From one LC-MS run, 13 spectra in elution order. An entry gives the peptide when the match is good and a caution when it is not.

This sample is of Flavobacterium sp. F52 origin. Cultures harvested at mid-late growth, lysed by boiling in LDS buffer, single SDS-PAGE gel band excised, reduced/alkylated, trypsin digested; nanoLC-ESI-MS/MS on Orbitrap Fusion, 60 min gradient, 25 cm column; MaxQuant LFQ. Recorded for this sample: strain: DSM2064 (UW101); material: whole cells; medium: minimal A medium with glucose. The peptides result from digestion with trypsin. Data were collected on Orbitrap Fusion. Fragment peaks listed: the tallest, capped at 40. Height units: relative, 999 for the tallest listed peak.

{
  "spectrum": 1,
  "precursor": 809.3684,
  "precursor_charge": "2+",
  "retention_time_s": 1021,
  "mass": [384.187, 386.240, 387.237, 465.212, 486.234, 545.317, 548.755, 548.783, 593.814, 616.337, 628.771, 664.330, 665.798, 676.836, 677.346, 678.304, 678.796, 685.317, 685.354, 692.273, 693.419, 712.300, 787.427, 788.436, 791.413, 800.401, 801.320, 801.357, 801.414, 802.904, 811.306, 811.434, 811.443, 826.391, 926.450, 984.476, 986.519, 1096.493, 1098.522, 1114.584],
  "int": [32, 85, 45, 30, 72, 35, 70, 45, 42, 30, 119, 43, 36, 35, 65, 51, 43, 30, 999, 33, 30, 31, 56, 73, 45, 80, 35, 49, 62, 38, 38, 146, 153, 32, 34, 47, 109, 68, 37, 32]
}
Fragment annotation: 692.273 (y6); 1096.493 (y10); 548.755 (y10^2+); 628.771 (y11^2+); 678.304 (y12^2+); 926.450 (b8)
Peptide call: VYVC(cam)PAHVSADDER
Confidence: very likely
PTMs: carbamidomethylation on C4
Precursor neutral mass: 1616.722 Da
Residues the ladder does not order: V1-Y2, P5-V8, S9-R14

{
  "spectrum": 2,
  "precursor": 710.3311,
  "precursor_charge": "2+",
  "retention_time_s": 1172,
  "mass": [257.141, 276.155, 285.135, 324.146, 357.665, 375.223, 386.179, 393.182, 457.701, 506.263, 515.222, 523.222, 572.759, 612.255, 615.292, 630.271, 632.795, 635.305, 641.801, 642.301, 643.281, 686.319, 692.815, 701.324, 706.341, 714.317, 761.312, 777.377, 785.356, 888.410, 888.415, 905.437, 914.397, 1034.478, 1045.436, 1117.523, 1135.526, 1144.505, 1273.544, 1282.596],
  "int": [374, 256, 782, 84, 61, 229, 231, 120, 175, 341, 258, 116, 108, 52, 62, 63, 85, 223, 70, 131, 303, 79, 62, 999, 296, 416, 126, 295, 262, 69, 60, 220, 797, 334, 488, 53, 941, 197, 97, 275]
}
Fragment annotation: 276.155 (y2); 375.223 (y3); 506.263 (y4); 635.305 (y5); 706.341 (y6); 777.377 (y7); 905.437 (y8); 1034.478 (y9); 1135.526 (y10); 1282.596 (y11); 641.801 (y11^2+); 285.135 (b2); 386.179 (b3); 515.222 (b4); 643.281 (b5); 714.317 (b6); 357.665 (b6^2+); 785.356 (b7); 393.182 (b7^2+); 914.397 (b8); 457.701 (b8^2+); 1045.436 (b9); 523.222 (b9^2+); 1144.505 (b10); 572.759 (b10^2+); 1273.544 (b11); 888.415 (y8-17); 1117.523 (y10-18); 632.795 (y11-18^2+); 257.141 (a2); 686.319 (a6); 701.324 (precursor-18^2+)
Peptide call: HFTEQAAEMVEK
Confidence: near certain
PTMs: none
Precursor neutral mass: 1418.648 Da
Residues the ladder does not order: none

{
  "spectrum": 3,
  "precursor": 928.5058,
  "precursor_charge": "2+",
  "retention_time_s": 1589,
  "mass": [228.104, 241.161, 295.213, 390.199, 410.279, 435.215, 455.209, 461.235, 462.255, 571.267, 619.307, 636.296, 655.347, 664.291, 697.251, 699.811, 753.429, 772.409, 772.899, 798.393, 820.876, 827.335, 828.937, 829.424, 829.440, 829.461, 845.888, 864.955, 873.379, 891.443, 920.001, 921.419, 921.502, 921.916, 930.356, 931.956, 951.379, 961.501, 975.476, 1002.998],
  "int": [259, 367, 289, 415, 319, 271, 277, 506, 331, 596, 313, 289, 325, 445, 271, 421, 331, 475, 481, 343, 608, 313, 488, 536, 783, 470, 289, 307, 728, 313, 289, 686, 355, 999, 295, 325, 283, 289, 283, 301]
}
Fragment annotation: 435.215 (y4); 961.501 (y9); 772.409 (y14^2+); 828.937 (y15^2+); 410.279 (b4); 829.440 (y8-17); 295.213 (b3-18); 920.001 (precursor-17^2+)
Peptide call: AKLPDELKDGLIQSSNK
Confidence: very likely
PTMs: none
Precursor neutral mass: 1854.997 Da
Residues the ladder does not order: A1-K2, D5-K8, D9-Q13, S14-K17

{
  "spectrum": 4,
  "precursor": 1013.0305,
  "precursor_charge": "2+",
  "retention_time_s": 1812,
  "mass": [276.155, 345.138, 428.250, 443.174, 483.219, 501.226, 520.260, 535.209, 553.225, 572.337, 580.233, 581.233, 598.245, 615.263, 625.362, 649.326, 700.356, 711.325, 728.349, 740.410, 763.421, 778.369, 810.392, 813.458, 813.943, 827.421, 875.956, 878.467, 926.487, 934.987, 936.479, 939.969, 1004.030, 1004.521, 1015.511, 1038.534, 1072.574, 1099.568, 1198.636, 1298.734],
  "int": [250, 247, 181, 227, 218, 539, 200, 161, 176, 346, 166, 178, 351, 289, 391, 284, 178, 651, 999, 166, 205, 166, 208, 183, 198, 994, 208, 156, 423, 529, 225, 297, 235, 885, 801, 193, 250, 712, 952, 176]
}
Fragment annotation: 276.155 (y2); 625.362 (y5); 1099.568 (y10); 1198.636 (y11); 813.458 (y15^2+); 934.987 (y17^2+); 501.226 (b5); 615.263 (b6); 728.349 (b7); 827.421 (b8); 926.487 (b9); 939.969 (b18^2+); 483.219 (b5-18); 598.245 (b6-17); 711.325 (b7-17); 810.392 (b8-17); 700.356 (a7); 1004.030 (precursor-18^2+); 1004.521 (precursor-17^2+); 345.138 (int NET); 428.250 (int TNIV)
Peptide call: GVNETNIVVSSSVNHLVEK
Confidence: near certain
PTMs: none
Precursor neutral mass: 2024.046 Da
Residues the ladder does not order: G1-V2, N3-E4, S10-N14, H15-V17

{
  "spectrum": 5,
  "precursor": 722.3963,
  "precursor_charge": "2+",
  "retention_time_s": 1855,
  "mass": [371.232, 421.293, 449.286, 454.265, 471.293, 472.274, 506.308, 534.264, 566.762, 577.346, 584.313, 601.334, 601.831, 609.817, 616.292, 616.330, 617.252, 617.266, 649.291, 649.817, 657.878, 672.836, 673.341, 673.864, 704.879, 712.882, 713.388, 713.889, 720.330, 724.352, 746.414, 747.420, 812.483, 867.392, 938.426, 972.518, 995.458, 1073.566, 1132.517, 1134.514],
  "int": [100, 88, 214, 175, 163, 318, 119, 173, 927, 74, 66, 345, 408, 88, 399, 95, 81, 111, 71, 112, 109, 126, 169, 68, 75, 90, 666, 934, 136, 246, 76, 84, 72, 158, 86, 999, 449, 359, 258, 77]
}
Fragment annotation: 746.414 (y6); 972.518 (y8); 1073.566 (y9); 601.334 (y10^2+); 657.878 (y11^2+); 371.232 (b3); 472.274 (b4); 454.265 (b4-18); 713.388 (precursor-18^2+); 713.889 (precursor-17^2+); 601.831 (y10^2+ isotope)
Peptide call: EIKTPEELVVMR
Confidence: very likely
PTMs: none
Precursor neutral mass: 1442.778 Da
Residues the ladder does not order: P5-E6, E7-R12

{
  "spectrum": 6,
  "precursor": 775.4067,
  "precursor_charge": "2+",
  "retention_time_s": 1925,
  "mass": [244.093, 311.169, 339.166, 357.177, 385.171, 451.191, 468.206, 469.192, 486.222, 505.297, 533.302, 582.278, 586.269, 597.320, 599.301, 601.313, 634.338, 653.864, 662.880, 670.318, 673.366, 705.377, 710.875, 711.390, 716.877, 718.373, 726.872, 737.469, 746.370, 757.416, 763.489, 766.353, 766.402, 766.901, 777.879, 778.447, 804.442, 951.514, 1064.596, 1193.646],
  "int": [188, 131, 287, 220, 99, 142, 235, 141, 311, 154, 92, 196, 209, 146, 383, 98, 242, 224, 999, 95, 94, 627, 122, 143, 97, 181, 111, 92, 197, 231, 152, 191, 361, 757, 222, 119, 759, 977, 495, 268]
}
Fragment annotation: 505.297 (y4); 634.338 (y5); 705.377 (y6); 804.442 (y7); 951.514 (y8); 1064.596 (y9); 1193.646 (y10); 597.320 (y10^2+); 653.864 (y11^2+); 244.093 (b2); 357.177 (b3); 486.222 (b4); 599.301 (b5); 746.370 (b6); 339.166 (b3-18); 468.206 (b4-18); 469.192 (b4-17); 582.278 (b5-17); 718.373 (a6); 766.402 (precursor-18^2+); 766.901 (precursor-17^2+)
Peptide call: ENIELFVAETEKK
Confidence: near certain
PTMs: none
Precursor neutral mass: 1548.799 Da
Residues the ladder does not order: E1-N2, T10-K13

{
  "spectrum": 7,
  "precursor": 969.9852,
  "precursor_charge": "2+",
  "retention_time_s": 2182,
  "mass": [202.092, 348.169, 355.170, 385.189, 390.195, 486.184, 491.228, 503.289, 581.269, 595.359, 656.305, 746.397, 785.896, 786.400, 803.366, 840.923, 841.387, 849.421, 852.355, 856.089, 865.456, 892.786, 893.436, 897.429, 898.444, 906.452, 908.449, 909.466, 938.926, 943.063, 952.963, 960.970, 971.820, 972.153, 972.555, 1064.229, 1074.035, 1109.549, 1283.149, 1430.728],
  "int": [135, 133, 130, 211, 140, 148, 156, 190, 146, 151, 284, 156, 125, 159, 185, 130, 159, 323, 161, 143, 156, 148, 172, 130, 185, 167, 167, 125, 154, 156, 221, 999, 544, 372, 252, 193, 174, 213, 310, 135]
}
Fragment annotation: 390.195 (y3); 503.289 (y4); 746.397 (y6); 909.466 (y7); 1430.728 (y11); 656.305 (b5); 803.366 (b6); 491.228 (b4-18); 960.970 (precursor-18^2+)
Peptide call: EIEHFFQVYKDLENK
Confidence: near certain
PTMs: none
Precursor neutral mass: 1937.956 Da
Residues the ladder does not order: E1-H4, Q7-V8, K10-D11, E13-K15

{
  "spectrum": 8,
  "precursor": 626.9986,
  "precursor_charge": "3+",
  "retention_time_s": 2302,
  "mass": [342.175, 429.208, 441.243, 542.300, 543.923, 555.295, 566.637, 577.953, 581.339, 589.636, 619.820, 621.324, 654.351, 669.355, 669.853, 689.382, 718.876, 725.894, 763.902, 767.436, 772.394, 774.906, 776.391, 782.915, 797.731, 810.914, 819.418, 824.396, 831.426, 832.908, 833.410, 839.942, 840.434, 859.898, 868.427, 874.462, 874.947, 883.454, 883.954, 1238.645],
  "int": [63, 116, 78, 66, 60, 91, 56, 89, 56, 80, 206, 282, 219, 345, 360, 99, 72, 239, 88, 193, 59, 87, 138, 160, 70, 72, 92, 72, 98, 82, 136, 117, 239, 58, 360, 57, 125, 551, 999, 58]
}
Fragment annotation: 654.351 (y5); 767.436 (y6); 555.295 (y9^2+); 1238.645 (y10); 619.820 (y10^2+); 669.355 (y11^2+); 725.894 (y12^2+); 782.915 (y13^2+); 839.942 (y14^2+); 883.454 (y15^2+); 429.208 (b4); 542.300 (b5); 831.426 (y14-17^2+); 874.462 (y15-18^2+); 874.947 (y15-17^2+); 621.324 (precursor-17^3+); 342.175 (int NNL); 441.243 (int NNLV); 669.853 (y11^2+ isotope); 883.954 (y15^2+ isotope)
Peptide call: ISNNLVEDNLLEHLQK
Confidence: near certain
PTMs: none
Precursor neutral mass: 1877.974 Da
Residues the ladder does not order: D8-L10, E12-K16

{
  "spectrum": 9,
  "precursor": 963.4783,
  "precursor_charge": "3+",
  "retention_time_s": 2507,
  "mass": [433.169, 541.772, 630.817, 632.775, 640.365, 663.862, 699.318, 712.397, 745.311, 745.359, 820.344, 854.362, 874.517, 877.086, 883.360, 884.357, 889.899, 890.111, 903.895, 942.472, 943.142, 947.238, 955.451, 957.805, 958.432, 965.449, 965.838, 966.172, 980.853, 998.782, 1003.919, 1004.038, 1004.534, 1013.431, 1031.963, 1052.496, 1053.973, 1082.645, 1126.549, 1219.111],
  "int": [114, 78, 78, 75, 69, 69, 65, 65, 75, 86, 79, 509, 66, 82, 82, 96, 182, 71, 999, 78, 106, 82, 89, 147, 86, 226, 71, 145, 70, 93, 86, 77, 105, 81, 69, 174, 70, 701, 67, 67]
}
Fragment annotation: 1082.645 (y10); 1004.038 (y18^2+); 1219.111 (y21^2+); 854.362 (b14^2+); 903.895 (b15^2+); 1052.496 (b18^2+); 957.805 (precursor-17^3+); 1004.534 (y18^2+ isotope)
Peptide call: GAWHEWDIHEIDM(ox)AVPLSPSEVLLK
Confidence: toss-up
Precursor neutral mass: 2887.413 Da

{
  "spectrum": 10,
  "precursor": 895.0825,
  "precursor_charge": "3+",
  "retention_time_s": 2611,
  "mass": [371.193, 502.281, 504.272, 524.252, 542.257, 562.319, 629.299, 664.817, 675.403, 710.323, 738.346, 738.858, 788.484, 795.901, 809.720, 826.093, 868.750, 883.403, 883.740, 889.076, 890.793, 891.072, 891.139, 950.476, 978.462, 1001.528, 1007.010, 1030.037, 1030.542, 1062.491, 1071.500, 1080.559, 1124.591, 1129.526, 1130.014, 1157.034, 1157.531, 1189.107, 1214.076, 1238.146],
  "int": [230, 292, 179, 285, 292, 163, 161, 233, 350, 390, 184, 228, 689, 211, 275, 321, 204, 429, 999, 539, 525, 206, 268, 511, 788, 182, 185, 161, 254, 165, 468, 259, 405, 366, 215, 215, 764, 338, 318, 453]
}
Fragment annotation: 502.281 (y4); 978.462 (y16^2+); 1071.500 (y17^2+); 1157.034 (y19^2+); 371.193 (b3); 542.257 (b5); 1062.491 (y17-18^2+); 524.252 (b5-18); 710.323 (b6-18); 889.076 (precursor-18^3+)
Peptide call: EQLGNWYGM(ox)LFHEGQFLDPVMR
Confidence: very likely
PTMs: oxidation on M9
Precursor neutral mass: 2682.226 Da
Residues the ladder does not order: E1-L3, G4-N5, Y7-D18, P19-R22

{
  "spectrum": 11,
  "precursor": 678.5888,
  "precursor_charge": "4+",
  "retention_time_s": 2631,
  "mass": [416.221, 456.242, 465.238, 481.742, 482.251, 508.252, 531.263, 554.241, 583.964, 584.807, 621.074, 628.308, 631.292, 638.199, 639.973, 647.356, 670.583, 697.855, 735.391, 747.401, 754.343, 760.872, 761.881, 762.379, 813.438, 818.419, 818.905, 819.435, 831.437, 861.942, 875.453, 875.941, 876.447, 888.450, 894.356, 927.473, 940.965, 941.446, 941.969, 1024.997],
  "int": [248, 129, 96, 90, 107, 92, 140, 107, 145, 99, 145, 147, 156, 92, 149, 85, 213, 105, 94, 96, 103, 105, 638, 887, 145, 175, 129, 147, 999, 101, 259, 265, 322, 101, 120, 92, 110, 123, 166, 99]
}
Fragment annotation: 647.356 (y5); 831.437 (y7); 416.221 (y7^2+); 481.742 (y8^2+); 465.238 (b12^3+); 761.881 (b13^2+); 508.252 (b13^3+); 818.419 (b14^2+); 875.453 (b15^2+); 583.964 (b15^3+); 940.965 (b16^2+); 813.438 (y7-18); 762.379 (b13^2+ isotope)
Peptide call: VDPHQFEKDILAEINMPSEIVMR
Confidence: very likely
PTMs: none
Precursor neutral mass: 2710.326 Da
Residues the ladder does not order: V1-A12, P17-S18, E19-R23

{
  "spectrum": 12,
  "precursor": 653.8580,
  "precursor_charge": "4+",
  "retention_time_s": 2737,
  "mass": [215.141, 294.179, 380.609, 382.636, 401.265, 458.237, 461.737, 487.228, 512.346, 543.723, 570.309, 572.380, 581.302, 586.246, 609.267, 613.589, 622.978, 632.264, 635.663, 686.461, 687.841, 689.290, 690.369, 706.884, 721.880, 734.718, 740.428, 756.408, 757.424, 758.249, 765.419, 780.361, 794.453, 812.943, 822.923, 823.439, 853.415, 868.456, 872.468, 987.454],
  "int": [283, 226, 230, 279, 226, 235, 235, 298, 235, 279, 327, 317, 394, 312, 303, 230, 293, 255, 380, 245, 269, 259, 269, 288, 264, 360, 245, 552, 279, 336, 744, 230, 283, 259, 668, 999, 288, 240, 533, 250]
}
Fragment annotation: 294.179 (y2); 765.419 (y13^2+); 822.923 (y14^2+); 872.468 (y15^2+); 512.346 (b5); 756.408 (b7)
Peptide call: SVVIIEDIVDTGNTIEELKHLFK
Confidence: very likely
PTMs: none
Precursor neutral mass: 2611.403 Da
Residues the ladder does not order: S1-I5, E6-D7, T11-L21, F22-K23

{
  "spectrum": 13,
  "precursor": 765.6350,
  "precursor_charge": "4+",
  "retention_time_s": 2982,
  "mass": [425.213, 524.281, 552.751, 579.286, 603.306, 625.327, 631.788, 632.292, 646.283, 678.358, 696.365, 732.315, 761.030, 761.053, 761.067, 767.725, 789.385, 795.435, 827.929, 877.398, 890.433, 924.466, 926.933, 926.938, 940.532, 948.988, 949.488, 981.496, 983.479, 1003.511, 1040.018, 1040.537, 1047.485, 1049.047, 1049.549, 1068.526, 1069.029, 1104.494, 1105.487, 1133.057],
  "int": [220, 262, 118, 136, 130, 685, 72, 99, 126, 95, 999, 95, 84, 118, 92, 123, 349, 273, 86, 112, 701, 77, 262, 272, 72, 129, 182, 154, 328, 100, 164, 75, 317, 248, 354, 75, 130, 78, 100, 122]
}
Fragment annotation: 425.213 (y3); 524.281 (y4); 625.327 (y5); 696.365 (y6); 795.435 (y7); 924.466 (y8); 981.496 (y9); 732.315 (b6); 877.398 (b14^2+); 926.938 (b15^2+); 983.479 (b16^2+); 1040.018 (b17^2+); 1068.526 (b18^2+); 1133.057 (b19^2+); 678.358 (y6-18); 1069.029 (b18^2+ isotope)
Peptide call: EMLDKDPYFEEKEVVLLGEVATVSYR
Confidence: very likely
PTMs: none
Precursor neutral mass: 3058.511 Da
Residues the ladder does not order: E1-D6, P7-V14, S24-R26
Likely interfering peptide: SLSNSSHVYEWITWNNDLK, 3+, precursor 765.03. Ions: 603.306 (y5); 789.385 (y6); 890.433 (y7); 1003.511 (y8); 1104.494 (b10)